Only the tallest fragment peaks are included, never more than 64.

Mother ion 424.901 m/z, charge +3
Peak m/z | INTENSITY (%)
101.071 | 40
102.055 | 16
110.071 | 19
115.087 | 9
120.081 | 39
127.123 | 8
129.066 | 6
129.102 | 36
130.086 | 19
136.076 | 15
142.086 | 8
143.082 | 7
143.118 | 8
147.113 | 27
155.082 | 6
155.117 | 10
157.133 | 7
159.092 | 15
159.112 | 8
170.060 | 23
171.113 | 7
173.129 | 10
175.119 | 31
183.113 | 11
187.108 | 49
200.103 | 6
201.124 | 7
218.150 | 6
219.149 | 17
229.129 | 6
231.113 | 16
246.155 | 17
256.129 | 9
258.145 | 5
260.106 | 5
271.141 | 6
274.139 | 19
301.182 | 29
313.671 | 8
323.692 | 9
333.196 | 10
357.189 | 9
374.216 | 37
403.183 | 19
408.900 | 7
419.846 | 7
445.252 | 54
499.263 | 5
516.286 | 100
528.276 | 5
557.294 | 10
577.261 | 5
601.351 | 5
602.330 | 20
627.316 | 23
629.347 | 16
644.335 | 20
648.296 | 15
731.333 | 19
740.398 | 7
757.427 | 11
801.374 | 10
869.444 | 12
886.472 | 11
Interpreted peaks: 175.12 (y1) | 246.16 (y2) | 374.22 (y3) | 445.25 (y4) | 516.29 (y5) | 644.34 (y6) | 757.43 (y7) | 886.47 (y8) | 201.12 (b2) | 629.35 (b5) | 229.13 (y2-NH3) | 357.19 (y3-NH3) | 499.26 (y5-NH3) | 627.32 (y6-NH3) | 740.40 (y7-NH3) | 869.44 (y8-NH3) | 528.28 (y9-NH3 2+) | 183.11 (b2-H2O) | 173.13 (a2) | 601.35 (a5) | 271.14 (int(QAA)) | 403.18 (int(SK[Carboxymethyl]E)) | 557.29 (int(K[Carboxymethyl]ELQ)) | 101.07 (Imm-Q) | 102.06 (Imm-E)
Suggested sequence: LSK[Carboxymethyl]ELQAAQAR
Conf.: 75%
Neutral mass: 1271.681 Da

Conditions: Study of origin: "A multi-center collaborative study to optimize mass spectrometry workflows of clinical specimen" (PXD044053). Species of origin: Homo sapiens. The digesting enzyme was trypsin. The fragments were produced by HCD.